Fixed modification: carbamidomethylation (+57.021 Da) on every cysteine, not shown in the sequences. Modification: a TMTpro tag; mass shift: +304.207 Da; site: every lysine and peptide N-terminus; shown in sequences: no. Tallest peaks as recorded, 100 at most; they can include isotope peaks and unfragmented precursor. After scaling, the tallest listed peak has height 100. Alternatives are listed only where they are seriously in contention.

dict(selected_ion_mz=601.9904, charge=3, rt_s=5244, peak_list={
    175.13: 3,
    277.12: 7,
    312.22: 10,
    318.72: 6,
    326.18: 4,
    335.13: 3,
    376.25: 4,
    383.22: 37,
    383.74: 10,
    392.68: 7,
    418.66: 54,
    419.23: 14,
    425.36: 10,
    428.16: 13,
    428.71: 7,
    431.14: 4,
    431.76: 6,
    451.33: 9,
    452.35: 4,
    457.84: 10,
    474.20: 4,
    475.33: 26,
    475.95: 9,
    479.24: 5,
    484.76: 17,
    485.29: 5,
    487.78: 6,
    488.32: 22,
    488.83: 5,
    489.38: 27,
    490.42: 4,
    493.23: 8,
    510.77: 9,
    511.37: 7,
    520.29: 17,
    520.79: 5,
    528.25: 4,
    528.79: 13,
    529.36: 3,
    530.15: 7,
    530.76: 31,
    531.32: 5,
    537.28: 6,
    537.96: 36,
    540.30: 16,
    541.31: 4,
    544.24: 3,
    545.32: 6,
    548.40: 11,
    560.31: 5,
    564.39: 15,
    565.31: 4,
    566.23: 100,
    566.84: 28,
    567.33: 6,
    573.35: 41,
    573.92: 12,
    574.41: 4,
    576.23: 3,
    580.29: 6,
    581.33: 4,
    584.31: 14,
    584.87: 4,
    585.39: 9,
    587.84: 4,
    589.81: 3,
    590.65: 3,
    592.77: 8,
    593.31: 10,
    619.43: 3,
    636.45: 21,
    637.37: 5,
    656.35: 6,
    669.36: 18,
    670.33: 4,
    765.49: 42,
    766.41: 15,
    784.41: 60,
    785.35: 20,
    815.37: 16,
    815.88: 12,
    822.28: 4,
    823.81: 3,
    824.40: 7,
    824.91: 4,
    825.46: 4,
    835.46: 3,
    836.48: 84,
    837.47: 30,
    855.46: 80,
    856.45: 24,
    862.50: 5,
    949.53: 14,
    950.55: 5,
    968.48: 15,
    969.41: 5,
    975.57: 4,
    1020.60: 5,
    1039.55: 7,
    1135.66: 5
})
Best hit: ALFEALADEDLHR (secure)
Calculated monoisotopic mass: 1802.9488 Da; Mass error: +0.3 ppm; Bond coverage: 12 of 12; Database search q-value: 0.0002; Protein: Putative phosphinothricin N-acetyltransferase (KY5_3412, A0A291Q9F5); Precursor neutral mass: 1802.949 Da
Peak identities:
y1: 175.13
y2: 312.22
b1: 376.25
b4^2: 383.22
y6^2: 392.68
y3: 425.36
y7^2: 428.16
b6^2: 475.33
y8^2: 484.76
b2: 489.38
b2+i: 490.42
b7^2: 510.77
y9^2: 520.29
y4: 540.30
y4+i: 541.31
y10^2: 584.87
b3: 636.45
b3+i: 637.37
y5: 669.36
y5+i: 670.33
b4: 765.49
b4+i: 766.41
y6: 784.41
y6+i: 785.35
b12^2: 815.37
b5: 836.48
b5+i: 837.47
y7: 855.46
y7+i: 856.45
b6: 949.53
y8: 968.48
y8+i: 969.41
b7: 1020.60
y9: 1039.55
b8: 1135.66

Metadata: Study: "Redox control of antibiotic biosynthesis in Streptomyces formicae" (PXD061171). Taxon: Streptomyces formicae. Proteolysis: trypsin. Data were collected with CID fragmentation on Orbitrap Eclipse. MS2 resolution: low (0.5 m/z tolerance).